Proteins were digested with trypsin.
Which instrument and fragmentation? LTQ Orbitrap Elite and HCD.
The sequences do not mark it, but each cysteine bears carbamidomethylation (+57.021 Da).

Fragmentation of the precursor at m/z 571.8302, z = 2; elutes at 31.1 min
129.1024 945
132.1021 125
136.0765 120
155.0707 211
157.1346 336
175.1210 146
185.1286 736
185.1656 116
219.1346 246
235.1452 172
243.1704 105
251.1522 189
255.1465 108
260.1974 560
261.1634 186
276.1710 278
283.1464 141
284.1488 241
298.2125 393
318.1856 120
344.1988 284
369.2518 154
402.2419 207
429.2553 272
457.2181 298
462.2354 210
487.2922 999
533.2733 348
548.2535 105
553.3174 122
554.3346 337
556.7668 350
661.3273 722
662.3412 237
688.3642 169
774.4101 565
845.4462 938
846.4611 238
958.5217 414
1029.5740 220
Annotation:
m/z 175.1210: y1 +R
m/z 276.1710: y2 +T
m/z 462.2354: y4 +GE
m/z 533.2733: y5 +A
m/z 661.3273: y6 +Q
m/z 774.4101: y7 +L
m/z 845.4462: y8 +A
m/z 958.5217: y9 +L
m/z 1029.5740: y10 +A
m/z 185.1286: b2 +IA
m/z 298.2125: b3 +L
m/z 369.2518: b4 +A
m/z 157.1346: a2
First choice: IALALQAGETR, 99%
PTMs: none
Monoisotopic mass: 1141.6455 Da
Error: +0.3 ppm
Matched intensity: 43%
Backbone bonds with an ion: 9 of 10
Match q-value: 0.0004
Precursor neutral mass: 1141.646 Da